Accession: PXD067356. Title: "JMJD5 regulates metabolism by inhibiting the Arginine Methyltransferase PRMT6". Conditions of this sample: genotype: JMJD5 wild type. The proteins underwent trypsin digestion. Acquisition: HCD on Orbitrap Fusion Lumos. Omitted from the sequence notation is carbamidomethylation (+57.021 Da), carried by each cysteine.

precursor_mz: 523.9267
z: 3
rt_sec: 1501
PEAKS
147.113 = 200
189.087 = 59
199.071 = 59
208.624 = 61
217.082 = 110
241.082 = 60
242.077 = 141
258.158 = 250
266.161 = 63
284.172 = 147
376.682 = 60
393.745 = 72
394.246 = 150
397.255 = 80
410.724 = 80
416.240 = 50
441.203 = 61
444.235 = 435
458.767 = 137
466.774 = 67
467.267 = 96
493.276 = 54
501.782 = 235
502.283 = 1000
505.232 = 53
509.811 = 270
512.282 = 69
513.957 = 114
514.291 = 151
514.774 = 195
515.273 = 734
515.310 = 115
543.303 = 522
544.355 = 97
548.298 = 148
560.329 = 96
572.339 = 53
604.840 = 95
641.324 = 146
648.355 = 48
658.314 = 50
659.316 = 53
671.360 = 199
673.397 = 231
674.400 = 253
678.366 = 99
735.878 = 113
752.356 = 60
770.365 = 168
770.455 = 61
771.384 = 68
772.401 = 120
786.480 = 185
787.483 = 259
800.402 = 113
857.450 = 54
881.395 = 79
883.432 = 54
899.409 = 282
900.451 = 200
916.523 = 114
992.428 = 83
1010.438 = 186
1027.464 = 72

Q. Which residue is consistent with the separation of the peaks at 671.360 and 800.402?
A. Measured gap 129.042 versus residue mass 129.043: a match to glutamate (E).

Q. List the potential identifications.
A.
  RTWVQEEEDIHK (prob. 0.99)

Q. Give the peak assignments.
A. 543.303 is b4+ | 444.235 is b3+ | 899.409 is y7+ | 258.158 is b2+ | 147.113 is y1+ | 671.360 is b5+ | 1010.438 is y8-NH3+ | 770.365 is y6+ | 284.172 is y2+ | 641.324 is y5+ | 515.310 is a4+ | 800.402 is b6+ | 397.255 is y3+ | 881.395 is y7-H2O+ | 1027.464 is y8+ | 512.282 is y4+ | 266.161 is y2-H2O+ | 441.203 is y7-H2O++ | 376.682 is y6-H2O++ | 752.356 is y6-H2O+ | 505.232 is y8-H2O++ | 416.240 is a3+

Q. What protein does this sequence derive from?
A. Outer kinetochore KNL1 complex subunit KNL1 (KNL1, Q8NG31, Homo sapiens), residues 1788 to 1799.